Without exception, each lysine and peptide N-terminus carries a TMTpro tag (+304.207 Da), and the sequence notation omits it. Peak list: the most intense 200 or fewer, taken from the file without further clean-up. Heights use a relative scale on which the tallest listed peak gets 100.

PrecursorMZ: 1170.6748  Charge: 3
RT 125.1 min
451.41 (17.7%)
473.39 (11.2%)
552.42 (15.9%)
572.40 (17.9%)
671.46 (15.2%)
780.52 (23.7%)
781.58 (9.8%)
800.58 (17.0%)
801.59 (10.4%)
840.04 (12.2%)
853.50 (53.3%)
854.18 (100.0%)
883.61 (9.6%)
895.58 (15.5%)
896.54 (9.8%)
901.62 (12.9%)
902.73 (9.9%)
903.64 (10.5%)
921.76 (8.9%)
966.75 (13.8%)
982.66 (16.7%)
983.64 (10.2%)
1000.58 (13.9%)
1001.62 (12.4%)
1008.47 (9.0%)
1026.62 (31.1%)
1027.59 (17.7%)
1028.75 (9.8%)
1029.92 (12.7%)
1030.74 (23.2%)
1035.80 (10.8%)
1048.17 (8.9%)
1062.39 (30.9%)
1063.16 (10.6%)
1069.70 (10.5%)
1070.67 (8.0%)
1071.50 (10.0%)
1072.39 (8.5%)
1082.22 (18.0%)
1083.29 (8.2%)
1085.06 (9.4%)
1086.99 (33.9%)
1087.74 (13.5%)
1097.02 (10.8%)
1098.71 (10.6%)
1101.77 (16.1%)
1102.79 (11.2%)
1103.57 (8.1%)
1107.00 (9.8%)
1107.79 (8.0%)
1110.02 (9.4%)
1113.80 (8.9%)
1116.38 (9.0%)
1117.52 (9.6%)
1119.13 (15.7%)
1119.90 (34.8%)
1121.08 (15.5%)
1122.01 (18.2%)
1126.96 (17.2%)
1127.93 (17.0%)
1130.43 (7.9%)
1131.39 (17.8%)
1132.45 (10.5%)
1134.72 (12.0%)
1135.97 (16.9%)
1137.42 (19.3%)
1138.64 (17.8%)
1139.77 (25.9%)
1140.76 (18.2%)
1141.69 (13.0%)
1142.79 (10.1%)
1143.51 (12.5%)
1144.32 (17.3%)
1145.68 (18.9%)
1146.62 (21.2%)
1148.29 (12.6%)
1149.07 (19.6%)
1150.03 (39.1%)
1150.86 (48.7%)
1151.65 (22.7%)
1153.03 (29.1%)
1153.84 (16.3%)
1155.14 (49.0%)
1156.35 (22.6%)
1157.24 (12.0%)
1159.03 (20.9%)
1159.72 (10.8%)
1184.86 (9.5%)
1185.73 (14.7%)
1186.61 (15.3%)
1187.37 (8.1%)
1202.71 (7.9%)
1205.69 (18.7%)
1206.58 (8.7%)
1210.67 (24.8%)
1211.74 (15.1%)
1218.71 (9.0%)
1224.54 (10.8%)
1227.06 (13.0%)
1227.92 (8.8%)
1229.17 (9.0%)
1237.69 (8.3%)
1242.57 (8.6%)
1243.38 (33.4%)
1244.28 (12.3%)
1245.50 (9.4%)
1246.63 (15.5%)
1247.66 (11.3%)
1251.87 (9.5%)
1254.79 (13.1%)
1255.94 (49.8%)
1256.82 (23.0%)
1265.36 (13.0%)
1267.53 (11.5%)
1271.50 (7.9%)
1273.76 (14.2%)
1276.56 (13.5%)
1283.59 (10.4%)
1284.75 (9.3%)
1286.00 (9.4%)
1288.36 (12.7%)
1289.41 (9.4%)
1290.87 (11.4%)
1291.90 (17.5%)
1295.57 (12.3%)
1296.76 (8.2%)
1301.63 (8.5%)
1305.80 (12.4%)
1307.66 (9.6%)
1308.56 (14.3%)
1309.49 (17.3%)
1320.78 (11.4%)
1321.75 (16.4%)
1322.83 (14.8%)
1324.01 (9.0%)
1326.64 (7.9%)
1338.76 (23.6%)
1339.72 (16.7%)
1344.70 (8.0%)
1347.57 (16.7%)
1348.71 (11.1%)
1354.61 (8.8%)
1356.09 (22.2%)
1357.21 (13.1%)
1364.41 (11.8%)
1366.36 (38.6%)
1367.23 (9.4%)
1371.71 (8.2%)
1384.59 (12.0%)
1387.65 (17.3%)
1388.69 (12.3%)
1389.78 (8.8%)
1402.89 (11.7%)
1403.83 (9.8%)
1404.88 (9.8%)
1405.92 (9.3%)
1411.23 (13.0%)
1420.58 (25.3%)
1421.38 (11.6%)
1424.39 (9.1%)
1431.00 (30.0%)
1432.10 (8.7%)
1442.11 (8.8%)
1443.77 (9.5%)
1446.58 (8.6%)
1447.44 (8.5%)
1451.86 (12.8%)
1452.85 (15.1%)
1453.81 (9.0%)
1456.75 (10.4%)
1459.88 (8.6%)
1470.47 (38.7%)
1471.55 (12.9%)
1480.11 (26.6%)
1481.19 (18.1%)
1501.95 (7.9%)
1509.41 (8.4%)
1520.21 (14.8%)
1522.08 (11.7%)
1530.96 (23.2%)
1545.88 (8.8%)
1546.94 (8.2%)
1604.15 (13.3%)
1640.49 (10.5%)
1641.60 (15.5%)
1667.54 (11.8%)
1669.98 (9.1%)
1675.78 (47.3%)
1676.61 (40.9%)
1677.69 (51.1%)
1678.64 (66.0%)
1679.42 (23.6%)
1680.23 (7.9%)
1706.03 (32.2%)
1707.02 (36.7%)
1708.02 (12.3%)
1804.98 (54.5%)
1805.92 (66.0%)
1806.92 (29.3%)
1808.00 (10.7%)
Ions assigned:
451.41  y1
473.39  b2
552.42  y2
572.40  b3
671.46  b4
780.52  y4
781.58  y4+i
800.58  b5
801.59  b5+i
853.50  b11²⁺
895.58  y5
896.54  y5+i
901.62  b6
1000.58  b7
1026.62  y6
1027.59  y6+i
1086.99  b15²⁺
1101.77  b8
1102.79  b8+i
1119.13  y14²⁺
1139.77  y7
1140.76  y7+i
1150.86  b16²⁺
1155.14  y15²⁺
1202.71  b9
1210.67  y8
1211.74  y8+i
1255.94  y17²⁺
1273.76  b10
1338.76  y9
1339.72  y9+i
1420.58  y20²⁺
1451.86  y10
1480.11  b22²⁺
1706.03  b11
1707.02  b11+i
1804.98  y13
1805.92  y13+i
Peptide call: PAVVETVTTAKPQQIQALMDEVTK (prob. 0.99)
PTMs: only the fixed ones
From protein: Methionine--tRNA ligase, cytoplasmic (MARS1, P56192)
Location: 828-851
Precursor neutral mass: 3509.003 Da
Residues the ladder does not order: P1-A2, P12-Q14, E21-V22

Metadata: The biological source of the sample is Homo sapiens. The sample: strain: HEK293T; material: cultured cells; extract: AHA-labelled newly synthesized proteins, streptavidin enrichment. The digest was prepared with trypsin. The spectra come from Orbitrap Fusion Lumos, and fragmentation was by CID. The fragment scans are low resolution (about ±0.5 m/z).